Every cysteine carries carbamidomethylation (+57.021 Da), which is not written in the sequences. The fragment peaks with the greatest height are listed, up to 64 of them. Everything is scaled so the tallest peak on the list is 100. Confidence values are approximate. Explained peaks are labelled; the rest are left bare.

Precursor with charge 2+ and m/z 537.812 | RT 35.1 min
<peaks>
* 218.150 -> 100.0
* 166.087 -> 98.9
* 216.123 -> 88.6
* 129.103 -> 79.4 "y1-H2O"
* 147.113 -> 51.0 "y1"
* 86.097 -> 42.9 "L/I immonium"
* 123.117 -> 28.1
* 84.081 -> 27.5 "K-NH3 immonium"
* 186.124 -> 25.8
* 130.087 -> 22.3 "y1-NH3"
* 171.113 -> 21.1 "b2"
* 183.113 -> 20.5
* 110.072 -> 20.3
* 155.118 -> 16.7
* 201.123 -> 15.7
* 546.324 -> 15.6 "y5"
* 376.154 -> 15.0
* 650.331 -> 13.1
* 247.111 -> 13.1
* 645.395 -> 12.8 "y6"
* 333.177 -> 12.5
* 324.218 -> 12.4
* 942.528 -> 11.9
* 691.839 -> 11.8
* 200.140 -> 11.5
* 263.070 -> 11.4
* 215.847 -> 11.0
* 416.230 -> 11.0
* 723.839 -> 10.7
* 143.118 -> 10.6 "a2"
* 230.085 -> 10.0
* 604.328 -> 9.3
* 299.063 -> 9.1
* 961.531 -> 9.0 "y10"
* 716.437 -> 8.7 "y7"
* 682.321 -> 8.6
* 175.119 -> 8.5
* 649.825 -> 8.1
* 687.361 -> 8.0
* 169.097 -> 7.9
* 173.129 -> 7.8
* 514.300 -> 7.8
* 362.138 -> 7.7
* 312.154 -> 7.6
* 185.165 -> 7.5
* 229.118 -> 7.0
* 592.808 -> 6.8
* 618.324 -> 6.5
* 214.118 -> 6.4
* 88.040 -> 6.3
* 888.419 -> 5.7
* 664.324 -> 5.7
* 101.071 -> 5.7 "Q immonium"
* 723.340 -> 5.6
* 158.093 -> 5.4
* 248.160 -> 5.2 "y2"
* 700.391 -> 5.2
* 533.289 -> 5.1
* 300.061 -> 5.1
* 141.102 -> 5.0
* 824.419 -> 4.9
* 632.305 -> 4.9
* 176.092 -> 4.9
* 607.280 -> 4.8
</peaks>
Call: LGSTAVGIQTK
Certainty: 0.99
Modified residues: none
Theoretical neutral mass: 1073.6081 Da
Order taken from the database: S3-T4, G7-Q9

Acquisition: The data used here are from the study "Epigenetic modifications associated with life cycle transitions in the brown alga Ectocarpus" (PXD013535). Origin (species): Ectocarpus siliculosus. Experimental condition: strain: Ec32; material: histones from isolated nuclei; extract: acid-extracted histones, SDS-PAGE gel band, protease digest. Proteolytic enzyme: trypsin. For these measurements the instrument was Q Exactive HF-X and fragmentation was done by HCD.